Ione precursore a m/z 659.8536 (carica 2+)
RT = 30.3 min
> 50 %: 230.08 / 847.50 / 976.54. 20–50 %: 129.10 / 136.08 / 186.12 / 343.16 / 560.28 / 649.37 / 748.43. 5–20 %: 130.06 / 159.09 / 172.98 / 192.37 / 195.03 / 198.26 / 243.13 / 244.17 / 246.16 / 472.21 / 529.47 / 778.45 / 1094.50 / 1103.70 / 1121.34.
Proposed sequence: DNIEVVGYGKPK - very high, 99%
PTMs: none | Formula: C59H95N15O19 | Mass error: -0.2 ppm | Backbone bonds with an ion: 6 of 11 | Observed mass: 1317.693 Da
Marked peaks: {"244.17": "y2", "649.37": "y6", "748.43": "y7", "847.50": "y8", "976.54": "y9", "230.08": "b2", "343.16": "b3", "472.21": "b4", "129.10": "y1-H2O", "186.12": "int. GK", "243.13": "int. IE", "136.08": "imm(Y)"}

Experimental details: Sample species: Paramecium tetraurelia. The proteins had been digested by trypsin. Source instrument: timsTOF Pro 2.